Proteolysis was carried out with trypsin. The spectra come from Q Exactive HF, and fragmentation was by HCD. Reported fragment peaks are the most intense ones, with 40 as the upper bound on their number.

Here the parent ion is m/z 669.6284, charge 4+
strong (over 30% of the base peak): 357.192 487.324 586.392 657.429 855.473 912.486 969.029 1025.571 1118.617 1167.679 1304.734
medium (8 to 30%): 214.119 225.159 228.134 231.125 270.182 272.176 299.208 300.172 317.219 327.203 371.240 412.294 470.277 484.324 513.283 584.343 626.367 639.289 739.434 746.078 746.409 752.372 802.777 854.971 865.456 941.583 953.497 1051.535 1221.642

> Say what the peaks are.
y3 +GLK (317.219), y5 +GL (487.324), y6 +V (586.392), y7 +A (657.429), y10 +GNI (941.583), y12 +PE (1167.679), y12^2+ (584.343), y13 +H (1304.734), y16^2+ +FEK (854.971), y17^2+ +D (912.486), y18^2+ +L (969.029), y19^2+ +L (1025.571), y20^2+ +W (1118.617), y20^3+ (746.078), y22^3+ +GL (802.777), b3 +LGV (270.182), b4 +G (327.203), b6 +LW (626.367), b17^2+ (953.497), y3-H2O (299.208), y4-H2O (412.294), b13-NH3^2+ (746.409), int GVG (214.119), int NI (228.134), int LW-CO (272.176), int LW (300.172), int GLW (357.192), int GLWL (470.277)

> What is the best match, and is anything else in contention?
1) LGVGLWLLDFEKHPEGNIAVGLGLK: firm, 99%

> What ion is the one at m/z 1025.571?
m/z 1025.571 is due to y19^2+, that is, the last 19 residues (LLDFEKHPEGNIAVGLGLK), charge 2+.

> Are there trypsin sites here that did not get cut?
No cut occurred after K12, so the count is 1.

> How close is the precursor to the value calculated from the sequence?
The expected m/z is 669.6284, making the error -0.1 ppm.